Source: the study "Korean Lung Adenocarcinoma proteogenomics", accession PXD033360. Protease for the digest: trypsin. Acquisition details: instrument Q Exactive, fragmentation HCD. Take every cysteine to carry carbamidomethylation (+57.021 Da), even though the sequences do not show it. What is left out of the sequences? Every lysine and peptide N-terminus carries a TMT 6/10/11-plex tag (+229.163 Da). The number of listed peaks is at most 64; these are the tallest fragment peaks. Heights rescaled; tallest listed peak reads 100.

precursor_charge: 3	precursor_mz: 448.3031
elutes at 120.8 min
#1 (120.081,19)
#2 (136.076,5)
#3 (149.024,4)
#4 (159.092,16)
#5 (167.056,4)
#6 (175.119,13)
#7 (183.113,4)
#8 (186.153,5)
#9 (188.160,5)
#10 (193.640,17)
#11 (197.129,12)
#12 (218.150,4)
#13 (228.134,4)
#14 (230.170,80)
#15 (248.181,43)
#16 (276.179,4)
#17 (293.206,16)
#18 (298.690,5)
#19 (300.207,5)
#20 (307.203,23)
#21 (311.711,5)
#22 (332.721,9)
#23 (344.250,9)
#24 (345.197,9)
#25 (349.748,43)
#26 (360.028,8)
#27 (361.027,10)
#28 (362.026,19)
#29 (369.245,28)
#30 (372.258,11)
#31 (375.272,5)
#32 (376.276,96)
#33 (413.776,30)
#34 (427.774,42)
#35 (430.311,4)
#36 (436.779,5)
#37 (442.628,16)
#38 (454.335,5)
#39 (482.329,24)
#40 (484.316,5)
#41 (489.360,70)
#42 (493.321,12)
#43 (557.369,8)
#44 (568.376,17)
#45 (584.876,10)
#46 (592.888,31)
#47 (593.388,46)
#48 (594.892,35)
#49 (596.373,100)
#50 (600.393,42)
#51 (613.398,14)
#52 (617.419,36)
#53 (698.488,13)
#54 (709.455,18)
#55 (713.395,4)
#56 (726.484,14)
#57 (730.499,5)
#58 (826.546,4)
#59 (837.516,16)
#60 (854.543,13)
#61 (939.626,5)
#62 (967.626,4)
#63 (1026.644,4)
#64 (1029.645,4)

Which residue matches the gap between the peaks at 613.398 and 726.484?
Peak-to-peak difference 113.086; matches leucine or isoleucine (L/I), residue mass 113.084.

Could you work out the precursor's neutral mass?
1341.887 Da, which is the difference m/z − 1.00728 multiplied by 3.

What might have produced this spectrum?
1. RLNIQLK (very strong)

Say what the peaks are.
193.640 = b1++, 228.134 = internal-LN, 230.170 = cleaved tag, 298.690 = b3-NH3++, 307.203 = b3++, 376.276 = y1, 427.774 = b5++, 442.628 = parent-NH3+++, 482.329 = b2-NH3, 484.316 = b6++, 489.360 = y2, 596.373 = b3-NH3, 600.393 = y3-NH3, 613.398 = b3, 617.419 = y3, 698.488 = a4, 709.455 = b4-NH3, 726.484 = b4, 730.499 = y4, 826.546 = a5, 837.516 = b5-NH3, 854.543 = b5, 939.626 = a6, 967.626 = b6

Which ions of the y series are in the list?
y1, y2, y3 and y4.

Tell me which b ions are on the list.
b1, b3, b4, b5 and b6.

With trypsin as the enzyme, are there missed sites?
1, after R1.